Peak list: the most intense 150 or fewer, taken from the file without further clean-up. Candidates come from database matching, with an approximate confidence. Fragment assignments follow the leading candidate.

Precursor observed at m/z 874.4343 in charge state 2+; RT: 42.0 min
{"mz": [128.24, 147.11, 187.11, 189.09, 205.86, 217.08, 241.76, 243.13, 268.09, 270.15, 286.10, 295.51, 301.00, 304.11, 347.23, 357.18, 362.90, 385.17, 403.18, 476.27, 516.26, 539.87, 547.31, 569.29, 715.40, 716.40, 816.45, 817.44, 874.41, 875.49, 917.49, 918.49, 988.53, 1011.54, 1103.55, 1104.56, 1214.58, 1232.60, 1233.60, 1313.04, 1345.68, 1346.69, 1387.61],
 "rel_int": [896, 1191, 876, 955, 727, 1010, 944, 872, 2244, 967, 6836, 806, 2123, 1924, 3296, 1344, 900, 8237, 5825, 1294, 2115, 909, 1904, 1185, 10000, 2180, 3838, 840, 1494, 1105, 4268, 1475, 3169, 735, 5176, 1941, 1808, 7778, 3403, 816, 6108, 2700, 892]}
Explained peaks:
y1: 147.11
internal-SV: 187.11
a2: 189.09
b2: 217.08
internal-IE: 243.13
internal-TPA: 270.15
b3-H2O: 286.10
b3: 304.11
y2: 347.23
b4-H2O: 385.17
b4: 403.18
y3: 476.27
b5: 516.26
y4: 547.31
internal-PAAEK[Lactyl]: 569.29
y6: 715.40
y6+i: 716.40
y7: 816.45
y7+i: 817.44
y8: 917.49
y8+i: 918.49
y9: 988.53
y10: 1103.55
y10+i: 1104.56
y11-H2O: 1214.58
y11: 1232.60
y11+i: 1233.60
y12: 1345.68
y12+i: 1346.69
Peptide candidates:
1. DTSVIEDATTPAAEK[Lactyl]K - 90%
Formula: C73H122N18O31; Calculated monoisotopic mass: 1746.8523 Da; Precursor mass error: +1.0 ppm; Bonds covered: 13 of 15; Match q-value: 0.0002; From protein: NADH dehydrogenase [ubiquinone] iron-sulfur protein 3, mitochondrial (LOC113208611, A0A6J1SL36); Location: 252-267; Measured neutral mass: 1746.854 Da; Order taken from the database: D1-T2, P11-A12

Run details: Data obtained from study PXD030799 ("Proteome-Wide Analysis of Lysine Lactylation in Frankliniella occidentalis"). The sample material stems from Frankliniella sp. BIOUG14947-G11. Recorded for this sample: material: whole insect; extract: anti-lactyllysine immunoaffinity enrichment. Cleavage enzyme: trypsin. Which instrument and fragmentation? Q Exactive HF and HCD.